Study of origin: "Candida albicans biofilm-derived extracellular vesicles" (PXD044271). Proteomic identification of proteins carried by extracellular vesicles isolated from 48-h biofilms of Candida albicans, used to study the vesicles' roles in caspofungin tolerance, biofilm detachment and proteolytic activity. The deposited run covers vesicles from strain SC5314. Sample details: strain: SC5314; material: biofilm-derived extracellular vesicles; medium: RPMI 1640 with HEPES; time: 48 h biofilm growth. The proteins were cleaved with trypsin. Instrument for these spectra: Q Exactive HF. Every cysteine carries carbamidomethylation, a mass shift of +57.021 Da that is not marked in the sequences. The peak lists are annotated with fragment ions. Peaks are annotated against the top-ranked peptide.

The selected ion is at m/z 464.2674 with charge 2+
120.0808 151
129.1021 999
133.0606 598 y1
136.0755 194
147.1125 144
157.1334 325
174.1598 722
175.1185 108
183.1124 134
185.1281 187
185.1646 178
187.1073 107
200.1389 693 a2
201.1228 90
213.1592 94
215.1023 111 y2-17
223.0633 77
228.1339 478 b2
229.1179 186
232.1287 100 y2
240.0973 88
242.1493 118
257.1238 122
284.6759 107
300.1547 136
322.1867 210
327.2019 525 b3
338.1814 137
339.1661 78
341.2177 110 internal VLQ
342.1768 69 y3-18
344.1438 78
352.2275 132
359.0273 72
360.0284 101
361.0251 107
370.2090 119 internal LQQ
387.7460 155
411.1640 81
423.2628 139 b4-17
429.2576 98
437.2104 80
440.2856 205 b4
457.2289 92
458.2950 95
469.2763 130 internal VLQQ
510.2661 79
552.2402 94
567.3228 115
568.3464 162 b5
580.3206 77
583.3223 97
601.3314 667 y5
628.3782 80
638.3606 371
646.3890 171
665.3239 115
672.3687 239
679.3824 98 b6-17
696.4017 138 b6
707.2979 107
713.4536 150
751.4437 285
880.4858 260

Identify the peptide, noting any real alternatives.
NIVLQQVN (confidence 99%)

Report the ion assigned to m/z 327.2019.
The ion b3 accounts for m/z 327.2019: the first 3 residues (NIV), charge 1+.